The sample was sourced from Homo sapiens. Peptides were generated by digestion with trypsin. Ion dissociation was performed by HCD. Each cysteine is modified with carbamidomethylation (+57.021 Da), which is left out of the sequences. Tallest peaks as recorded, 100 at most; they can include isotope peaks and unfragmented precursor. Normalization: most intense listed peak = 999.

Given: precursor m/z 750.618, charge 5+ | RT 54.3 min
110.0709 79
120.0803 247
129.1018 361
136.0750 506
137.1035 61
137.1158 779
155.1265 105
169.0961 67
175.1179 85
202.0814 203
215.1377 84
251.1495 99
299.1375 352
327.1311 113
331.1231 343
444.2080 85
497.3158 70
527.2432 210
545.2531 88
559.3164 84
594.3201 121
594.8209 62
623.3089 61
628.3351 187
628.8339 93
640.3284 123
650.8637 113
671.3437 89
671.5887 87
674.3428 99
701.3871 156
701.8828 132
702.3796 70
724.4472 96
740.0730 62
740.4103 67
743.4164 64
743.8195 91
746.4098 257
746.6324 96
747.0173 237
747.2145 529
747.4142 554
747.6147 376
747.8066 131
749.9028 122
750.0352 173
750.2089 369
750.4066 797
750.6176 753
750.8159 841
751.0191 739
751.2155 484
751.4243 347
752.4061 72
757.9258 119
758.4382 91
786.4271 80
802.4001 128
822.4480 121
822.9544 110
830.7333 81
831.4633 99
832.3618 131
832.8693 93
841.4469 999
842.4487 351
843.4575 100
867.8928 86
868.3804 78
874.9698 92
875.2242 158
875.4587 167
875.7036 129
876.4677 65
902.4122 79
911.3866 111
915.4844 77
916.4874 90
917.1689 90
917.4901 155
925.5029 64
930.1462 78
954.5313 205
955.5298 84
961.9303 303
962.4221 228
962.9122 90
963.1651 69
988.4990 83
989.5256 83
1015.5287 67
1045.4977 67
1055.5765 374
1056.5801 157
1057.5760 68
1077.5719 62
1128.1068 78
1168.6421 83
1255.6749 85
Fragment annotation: 175.1179 = y1 +R, 559.3164 = y5, 674.3428 = y6 +D, 802.4001 = y7 +Q, 915.4844 = y8 +L, 594.3201 = y11²⁺ +GSK, 650.8637 = y12²⁺ +I, 701.3871 = y13²⁺ +T, 757.9258 = y14²⁺ +L, 822.4480 = y15²⁺ +E, 1168.6421 = b31³⁺, 747.0173 = precursor-H2O⁵⁺, 747.2145 = precursor-NH3⁵⁺, 750.6176 = precursor⁵⁺, 110.0709 = imm. H, 594.8209 = y11²⁺ M+1, 701.8828 = y13²⁺ M+1, 702.3796 = y13²⁺ M+2, 747.4142 = precursor-NH3⁵⁺ M+1, 747.6147 = precursor-NH3⁵⁺ M+2, 750.8159 = precursor⁵⁺ M+1, 751.0191 = precursor⁵⁺ M+2, 751.2155 = precursor⁵⁺ M+3, 822.9544 = y15²⁺ M+1, 916.4874 = y8 M+1
Interpretation: EGDKHTLSKKELKELIQKELTIGSKLQDAEIAR
Probability: 90%
Alternatives: none found
Bonds covered: 11 of 32
Residues the ladder does not order: E1-K18, G23-K25, A29-I31